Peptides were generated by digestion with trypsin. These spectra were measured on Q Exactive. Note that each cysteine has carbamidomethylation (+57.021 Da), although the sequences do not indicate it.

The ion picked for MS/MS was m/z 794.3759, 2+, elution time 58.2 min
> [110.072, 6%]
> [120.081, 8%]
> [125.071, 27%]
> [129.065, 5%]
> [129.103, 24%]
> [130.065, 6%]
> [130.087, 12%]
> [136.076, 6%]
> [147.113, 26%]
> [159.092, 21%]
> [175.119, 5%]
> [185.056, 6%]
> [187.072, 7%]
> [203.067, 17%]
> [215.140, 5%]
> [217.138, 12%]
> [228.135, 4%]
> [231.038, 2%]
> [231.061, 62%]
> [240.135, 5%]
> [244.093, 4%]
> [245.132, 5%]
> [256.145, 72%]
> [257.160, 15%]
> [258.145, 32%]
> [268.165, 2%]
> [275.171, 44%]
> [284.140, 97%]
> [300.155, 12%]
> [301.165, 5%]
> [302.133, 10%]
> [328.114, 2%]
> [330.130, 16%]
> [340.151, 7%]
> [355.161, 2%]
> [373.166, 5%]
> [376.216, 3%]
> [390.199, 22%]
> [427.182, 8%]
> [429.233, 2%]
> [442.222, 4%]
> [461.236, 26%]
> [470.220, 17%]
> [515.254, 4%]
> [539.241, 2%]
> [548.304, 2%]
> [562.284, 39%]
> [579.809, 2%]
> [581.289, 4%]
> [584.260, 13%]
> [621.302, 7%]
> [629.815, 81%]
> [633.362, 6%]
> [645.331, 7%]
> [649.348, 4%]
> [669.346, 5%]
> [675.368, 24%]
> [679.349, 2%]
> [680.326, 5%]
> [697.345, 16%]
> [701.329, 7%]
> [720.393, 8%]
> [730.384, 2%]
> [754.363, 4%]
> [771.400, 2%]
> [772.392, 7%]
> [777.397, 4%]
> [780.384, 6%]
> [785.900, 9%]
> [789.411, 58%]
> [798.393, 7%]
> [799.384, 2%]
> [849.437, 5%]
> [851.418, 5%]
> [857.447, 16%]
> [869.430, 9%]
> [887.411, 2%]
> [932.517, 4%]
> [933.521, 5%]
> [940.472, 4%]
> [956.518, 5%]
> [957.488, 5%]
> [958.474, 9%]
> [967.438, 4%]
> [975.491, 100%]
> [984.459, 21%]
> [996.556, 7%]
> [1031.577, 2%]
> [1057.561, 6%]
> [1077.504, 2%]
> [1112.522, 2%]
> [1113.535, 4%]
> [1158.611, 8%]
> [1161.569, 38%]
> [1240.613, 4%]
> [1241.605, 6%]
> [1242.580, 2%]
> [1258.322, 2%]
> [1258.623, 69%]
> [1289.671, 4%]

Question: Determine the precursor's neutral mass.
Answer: 1586.737 Da. Working: subtract the proton mass 1.00728 from the m/z, then multiply by 2.

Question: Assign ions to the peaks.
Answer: 147.113 [y1], 275.171 [y2], 390.199 [y3], 461.236 [y4], 562.284 [y5], 675.368 [y6], 789.411 [y7], 975.491 [y8], 1161.569 [y9], 581.289 [y9++], 1258.623 [y10], 629.815 [y10++], 679.349 [y11++], 231.061 [b2], 330.130 [b3], 427.182 [b4], 129.103 [y1-H2O], 130.087 [y1-NH3], 257.160 [y2-H2O], 258.145 [y2-NH3], 771.400 [y7-H2O], 772.392 [y7-NH3], 957.488 [y8-H2O], 1240.613 [y10-H2O], 1241.605 [y10-NH3], 621.302 [y10-NH3++], 203.067 [a2], 302.133 [a3], 187.072 [int(AD)], 215.140 [int(LT)], 228.135 [int(NL)], 244.093 [int(DQ)], 256.145 [int(PW-CO)], 284.140 [int(PW)], 373.166 [int(WW)], 470.220 [int(PWW)], 515.254 [int(WNLT)], 584.260 [int(PWWN)], 697.345 [int(PWWNL)], 798.393 [int(PWWNLT)], 159.092 [immonium W], 799.384 [int(PWWNLT) isotope]

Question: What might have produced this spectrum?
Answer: DDVPWWNLTADQK
ID confidence: 99%
Other possibilities: none